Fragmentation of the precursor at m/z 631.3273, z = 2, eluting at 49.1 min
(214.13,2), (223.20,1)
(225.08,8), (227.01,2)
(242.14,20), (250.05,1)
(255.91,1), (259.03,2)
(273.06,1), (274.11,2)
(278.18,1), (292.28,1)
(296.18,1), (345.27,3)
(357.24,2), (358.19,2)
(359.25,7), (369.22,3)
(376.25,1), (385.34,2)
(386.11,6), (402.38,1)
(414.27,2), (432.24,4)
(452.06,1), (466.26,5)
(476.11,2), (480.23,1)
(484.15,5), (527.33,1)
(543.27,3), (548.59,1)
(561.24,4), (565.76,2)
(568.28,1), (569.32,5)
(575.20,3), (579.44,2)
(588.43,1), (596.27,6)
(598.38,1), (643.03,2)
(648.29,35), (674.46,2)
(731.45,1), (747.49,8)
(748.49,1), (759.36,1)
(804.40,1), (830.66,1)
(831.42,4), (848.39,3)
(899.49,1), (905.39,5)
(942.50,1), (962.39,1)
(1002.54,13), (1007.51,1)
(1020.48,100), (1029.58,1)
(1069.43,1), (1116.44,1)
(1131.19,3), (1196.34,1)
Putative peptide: IQN(+0.98)GTVSESAVR [0.99]
Mods: deamidation on N3
Chemical formula: C51H88N16O21
Monoisotopic mass: 1260.6310 Da
Precursor error: +7.2 ppm
Backbone bonds with an ion: 8 of 11
Precursor neutral mass: 1260.640 Da
Order taken from the database: I1-Q2, A10-R12
Assigned peaks: 225.08: b2-17, 242.14: b2, 345.27: y3, 386.11: a4, 432.24: y4, 543.27: y5-18, 561.24: y5, 596.27: b6-18, 648.29: y6, 747.49: y7, 748.49: y7 M+1, 831.42: y8-17, 848.39: y8, 905.39: y9, 1002.54: y10-18, 1020.48: y10

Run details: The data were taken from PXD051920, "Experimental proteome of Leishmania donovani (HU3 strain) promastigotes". This one is from Leishmania donovani. Sample details: strain: HU3; material: promastigote cells; time: mid-logarithmic growth phase; medium: RPMI with 10% fetal bovine serum and hemin. The proteins were cleaved with trypsin. Instrument = LTQ Orbitrap Velos. Fragment tolerance: 0.5 m/z.